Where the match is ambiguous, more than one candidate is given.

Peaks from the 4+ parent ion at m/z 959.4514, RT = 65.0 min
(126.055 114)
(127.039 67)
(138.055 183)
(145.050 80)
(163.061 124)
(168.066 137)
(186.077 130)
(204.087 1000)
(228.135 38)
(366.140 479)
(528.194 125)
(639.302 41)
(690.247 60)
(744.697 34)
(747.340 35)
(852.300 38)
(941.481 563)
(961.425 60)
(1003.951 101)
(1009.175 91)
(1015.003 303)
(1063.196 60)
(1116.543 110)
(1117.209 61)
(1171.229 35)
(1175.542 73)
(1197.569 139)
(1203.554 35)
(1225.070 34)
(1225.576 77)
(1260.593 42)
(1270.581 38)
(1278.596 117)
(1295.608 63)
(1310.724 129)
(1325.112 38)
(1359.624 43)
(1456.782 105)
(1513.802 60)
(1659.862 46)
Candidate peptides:
#1 ALEAAASHTPMGSAPDPPAPDSAYC[Carbamidomethyl]SSSSSSSSLSVLGGK (prob. 60%)
Neutral mass: 3833.776 Da
Annotation:
1270.581 y26++
1295.608 b14
639.302 b14-H2O++

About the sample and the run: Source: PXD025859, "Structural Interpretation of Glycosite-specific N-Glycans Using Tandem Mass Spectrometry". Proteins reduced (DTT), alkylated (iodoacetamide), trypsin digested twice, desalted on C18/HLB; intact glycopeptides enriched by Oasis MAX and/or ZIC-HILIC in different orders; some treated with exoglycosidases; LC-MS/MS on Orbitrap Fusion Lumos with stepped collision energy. Recorded for this sample: organism: Mus musculus; material: brain; treatment: untreated; extract: MAX glycopeptide enrichment. Protease: trypsin. MS/MS on Orbitrap Fusion Lumos, fragmentation by HCD.